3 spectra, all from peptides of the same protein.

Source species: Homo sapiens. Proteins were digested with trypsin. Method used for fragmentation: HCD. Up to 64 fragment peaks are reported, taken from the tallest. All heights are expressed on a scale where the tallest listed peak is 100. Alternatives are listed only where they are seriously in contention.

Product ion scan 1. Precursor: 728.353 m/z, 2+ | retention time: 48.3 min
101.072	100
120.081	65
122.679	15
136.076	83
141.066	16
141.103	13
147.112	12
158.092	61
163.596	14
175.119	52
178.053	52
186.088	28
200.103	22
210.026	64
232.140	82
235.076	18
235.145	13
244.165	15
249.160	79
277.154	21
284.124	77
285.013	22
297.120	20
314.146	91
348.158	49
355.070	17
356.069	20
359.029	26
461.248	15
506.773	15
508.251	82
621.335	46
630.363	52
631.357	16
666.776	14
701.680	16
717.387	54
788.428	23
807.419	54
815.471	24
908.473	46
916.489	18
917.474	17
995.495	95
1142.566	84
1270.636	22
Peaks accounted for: y1 +R = 175.119, y2 +G = 232.140, y4 +FE = 508.251, y5 +I = 621.335, y6 +W = 807.419, y7 +T = 908.473, y8 +S = 995.495, y9 +F = 1142.566, y10 +Q = 1270.636, b2 +NA = 186.088, b3 +Q = 314.146, b3-NH3 = 297.120, a2 = 158.092, internal AQ = 200.103, immonium Q = 101.072, immonium F = 120.081
Putative peptide: NAQFSTWIFEGR
Confidence in the match: confident

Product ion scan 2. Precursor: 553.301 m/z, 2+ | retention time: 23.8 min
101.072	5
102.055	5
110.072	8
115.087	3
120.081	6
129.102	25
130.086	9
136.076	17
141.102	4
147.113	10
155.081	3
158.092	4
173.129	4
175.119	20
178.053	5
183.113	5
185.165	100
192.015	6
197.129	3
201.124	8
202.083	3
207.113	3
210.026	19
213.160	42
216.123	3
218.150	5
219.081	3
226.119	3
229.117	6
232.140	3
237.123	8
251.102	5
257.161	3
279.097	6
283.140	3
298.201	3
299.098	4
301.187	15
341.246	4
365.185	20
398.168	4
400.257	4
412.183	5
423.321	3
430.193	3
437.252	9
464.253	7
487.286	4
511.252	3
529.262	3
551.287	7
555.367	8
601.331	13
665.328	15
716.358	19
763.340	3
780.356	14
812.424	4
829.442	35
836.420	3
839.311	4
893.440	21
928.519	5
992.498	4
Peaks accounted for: y1 +K = 147.113, y2 +A = 218.150, y3 +M(+15.99) = 365.185, y4 +V = 464.253, y5 +S = 551.287, y6 +N = 665.328, y7 +D = 780.356, y8 +L = 893.440, b2 +IV = 213.160, y1-H2O = 129.102, y1-NH3 = 130.086, y2-NH3 = 201.124, y3-CH4SO = 301.187, y4-CH4SO = 400.257, y5-CH4SO = 487.286, y6-CH4SO = 601.331, y7-CH4SO = 716.358, y8-CH4SO = 829.442, a2 = 185.165, internal NS = 202.083, internal M(+15.99)A = 219.081, internal LD = 229.117, internal LDNS = 430.193
Putative peptide: IVLDNSVM(+15.99)AK
Confidence in the match: confident

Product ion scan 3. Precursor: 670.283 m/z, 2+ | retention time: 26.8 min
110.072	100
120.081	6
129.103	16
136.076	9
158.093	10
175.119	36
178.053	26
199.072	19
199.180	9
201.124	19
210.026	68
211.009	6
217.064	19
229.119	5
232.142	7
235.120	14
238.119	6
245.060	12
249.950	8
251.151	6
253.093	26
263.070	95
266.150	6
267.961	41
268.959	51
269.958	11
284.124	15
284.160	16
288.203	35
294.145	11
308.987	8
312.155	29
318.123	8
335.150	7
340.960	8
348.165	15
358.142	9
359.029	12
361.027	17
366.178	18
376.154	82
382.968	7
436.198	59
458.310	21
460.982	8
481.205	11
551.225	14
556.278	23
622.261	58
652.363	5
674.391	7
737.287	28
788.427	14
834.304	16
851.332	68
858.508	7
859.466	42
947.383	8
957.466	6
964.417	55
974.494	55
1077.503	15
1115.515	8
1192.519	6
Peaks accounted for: y1 +R = 175.119, y2 +C(+57.02) = 335.150, y3 +T = 436.198, y4 +D = 551.225, y5 +A = 622.261, y6 +D = 737.287, y7 +N = 851.332, y8 +L = 964.417, y9 +L = 1077.503, y10 +D = 1192.519, b2 +M(+15.99)D = 263.070, b3 +L = 376.154, y1-NH3 = 158.093, y2-NH3 = 318.123, y7-NH3 = 834.304, y8-NH3 = 947.383, b2-CH4SO = 199.072, b2-H2O = 245.060, b3-CH4SO = 312.155, b3-H2O = 358.142, internal DL-CO = 201.124, internal DL = 229.119
Putative peptide: M(+15.99)DLLNDADTC(+57.02)R
Confidence in the match: confident

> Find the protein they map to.
Dynein axonemal heavy chain 8 (DNAH8, Q96JB1).